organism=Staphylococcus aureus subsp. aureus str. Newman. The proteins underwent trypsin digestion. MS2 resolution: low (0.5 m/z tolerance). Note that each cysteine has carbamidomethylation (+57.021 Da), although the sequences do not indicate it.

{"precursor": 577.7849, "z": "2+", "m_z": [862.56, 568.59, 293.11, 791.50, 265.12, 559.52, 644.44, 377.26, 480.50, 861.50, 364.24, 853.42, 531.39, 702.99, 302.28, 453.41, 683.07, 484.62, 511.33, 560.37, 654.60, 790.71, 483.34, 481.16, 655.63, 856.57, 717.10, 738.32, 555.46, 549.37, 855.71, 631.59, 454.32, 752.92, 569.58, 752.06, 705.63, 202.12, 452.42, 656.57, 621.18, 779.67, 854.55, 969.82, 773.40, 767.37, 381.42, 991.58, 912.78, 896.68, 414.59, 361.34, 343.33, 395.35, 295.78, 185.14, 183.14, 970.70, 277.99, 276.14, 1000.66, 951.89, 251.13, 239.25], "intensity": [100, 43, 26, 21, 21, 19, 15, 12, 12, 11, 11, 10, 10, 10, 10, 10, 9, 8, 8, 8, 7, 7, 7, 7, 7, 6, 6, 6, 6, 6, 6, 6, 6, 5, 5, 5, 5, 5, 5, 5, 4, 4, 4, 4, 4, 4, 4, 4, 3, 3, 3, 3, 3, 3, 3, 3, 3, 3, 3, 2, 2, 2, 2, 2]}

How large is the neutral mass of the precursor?
That works out to 1153.555 Da: (m/z − 1.00728) × 2.

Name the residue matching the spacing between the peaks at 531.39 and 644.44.
They sit 113.05 apart, and that matches leucine or isoleucine (L/I) (residue mass 113.08).

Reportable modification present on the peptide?
Modified: yes (a heavy SILAC label on K9).

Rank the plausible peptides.
YEAFLNDFK(+8.01)
Assignment confidence: 99%

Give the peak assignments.
- a2, 265.12
- b2, 293.11
- y2, 302.28
- b3, 364.24
- a4, 483.34
- b4, 511.33
- y4, 531.39
- p-18(2+), 568.59
- y5, 644.44
- y6-18, 773.40
- y6, 791.50
- b7, 853.42
- b7 13C, 854.55
- y7, 862.56
- y8, 991.58
- b8, 1000.66

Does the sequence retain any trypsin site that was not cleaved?
No missed sites.

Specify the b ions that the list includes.
b2, b3, b4, b7 and b8.

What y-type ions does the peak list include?
y2, y4, y5, y6, y7 and y8.

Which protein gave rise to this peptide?
Teichoic acids export ATP-binding protein TagH (tagH, Q9LC44), residues 234 to 242 (not unique: other genes encoding it, 1).